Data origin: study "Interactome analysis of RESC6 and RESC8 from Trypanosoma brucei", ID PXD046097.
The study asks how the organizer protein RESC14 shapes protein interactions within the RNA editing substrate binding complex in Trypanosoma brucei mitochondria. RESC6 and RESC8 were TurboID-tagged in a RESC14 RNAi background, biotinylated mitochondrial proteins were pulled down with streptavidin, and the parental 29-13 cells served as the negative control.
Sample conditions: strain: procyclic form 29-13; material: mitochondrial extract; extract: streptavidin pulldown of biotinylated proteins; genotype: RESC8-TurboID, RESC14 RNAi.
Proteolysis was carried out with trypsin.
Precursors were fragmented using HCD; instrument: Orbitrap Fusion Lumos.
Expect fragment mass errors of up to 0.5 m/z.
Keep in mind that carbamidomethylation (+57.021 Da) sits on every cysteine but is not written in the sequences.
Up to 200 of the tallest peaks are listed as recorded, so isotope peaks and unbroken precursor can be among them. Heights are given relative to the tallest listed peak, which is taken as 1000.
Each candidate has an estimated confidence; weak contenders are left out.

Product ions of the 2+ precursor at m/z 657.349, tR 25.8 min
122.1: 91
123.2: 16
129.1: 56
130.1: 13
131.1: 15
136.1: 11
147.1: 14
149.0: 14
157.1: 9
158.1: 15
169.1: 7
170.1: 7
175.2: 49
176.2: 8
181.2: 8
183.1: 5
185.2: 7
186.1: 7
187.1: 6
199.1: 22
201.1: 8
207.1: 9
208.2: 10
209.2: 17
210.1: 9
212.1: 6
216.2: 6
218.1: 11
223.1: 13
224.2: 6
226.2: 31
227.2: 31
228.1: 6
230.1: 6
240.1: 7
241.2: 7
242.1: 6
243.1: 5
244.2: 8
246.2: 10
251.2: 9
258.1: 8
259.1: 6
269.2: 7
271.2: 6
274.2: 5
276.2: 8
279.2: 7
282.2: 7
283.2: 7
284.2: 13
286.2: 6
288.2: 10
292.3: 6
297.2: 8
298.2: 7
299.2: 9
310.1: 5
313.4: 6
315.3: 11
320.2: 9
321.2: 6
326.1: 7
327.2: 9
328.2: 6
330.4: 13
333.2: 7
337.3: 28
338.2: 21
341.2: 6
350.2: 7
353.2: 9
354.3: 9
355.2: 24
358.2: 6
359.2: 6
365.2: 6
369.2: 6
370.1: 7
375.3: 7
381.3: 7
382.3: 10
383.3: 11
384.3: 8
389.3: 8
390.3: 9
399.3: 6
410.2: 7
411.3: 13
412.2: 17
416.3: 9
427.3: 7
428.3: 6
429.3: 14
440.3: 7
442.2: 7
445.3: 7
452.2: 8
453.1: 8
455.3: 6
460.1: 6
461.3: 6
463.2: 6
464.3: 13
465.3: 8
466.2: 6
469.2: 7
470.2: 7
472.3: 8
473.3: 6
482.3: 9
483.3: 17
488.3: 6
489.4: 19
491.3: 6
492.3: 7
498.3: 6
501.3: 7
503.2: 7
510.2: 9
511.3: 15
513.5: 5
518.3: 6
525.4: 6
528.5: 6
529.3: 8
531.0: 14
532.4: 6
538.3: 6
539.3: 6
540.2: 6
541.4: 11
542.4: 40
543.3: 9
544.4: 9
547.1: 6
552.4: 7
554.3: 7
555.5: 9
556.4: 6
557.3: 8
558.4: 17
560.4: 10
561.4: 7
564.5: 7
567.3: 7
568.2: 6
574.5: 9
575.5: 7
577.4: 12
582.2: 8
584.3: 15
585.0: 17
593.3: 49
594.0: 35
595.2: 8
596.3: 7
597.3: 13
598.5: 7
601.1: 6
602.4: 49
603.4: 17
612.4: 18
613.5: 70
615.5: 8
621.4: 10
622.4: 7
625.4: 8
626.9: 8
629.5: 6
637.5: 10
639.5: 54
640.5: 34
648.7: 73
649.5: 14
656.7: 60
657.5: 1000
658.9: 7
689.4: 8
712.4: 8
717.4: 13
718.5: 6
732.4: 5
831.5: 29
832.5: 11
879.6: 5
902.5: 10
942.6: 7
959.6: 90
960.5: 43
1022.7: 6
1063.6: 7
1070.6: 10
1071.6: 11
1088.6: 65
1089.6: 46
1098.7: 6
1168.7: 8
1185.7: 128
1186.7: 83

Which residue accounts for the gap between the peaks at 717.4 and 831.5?
The interval measures 114.1 and matches asparagine (N), residue mass 114.0.

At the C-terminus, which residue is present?
R = arginine.

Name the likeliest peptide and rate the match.
KPEGANDINSIR (99%)

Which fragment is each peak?
175.2: y1; 208.2: b2-H2O; 209.2: b2-NH3; 226.2: b2; 288.2: y2; 337.3: b3-H2O; 355.2: b3; 375.3: y3; 412.2: b4; 455.3: a5; 483.3: b5; 489.4: y4; 593.3: y11++; 597.3: b6; 602.4: y5; 603.4: y5 isotope; 648.7: p-H2O++; 712.4: b7; 717.4: y6; 718.5: y6 isotope; 831.5: y7; 832.5: y7 isotope; 902.5: y8; 942.6: y9-NH3; 959.6: y9; 960.5: y9 isotope; 1088.6: y10; 1089.6: y10 isotope; 1185.7: y11; 1186.7: y11 isotope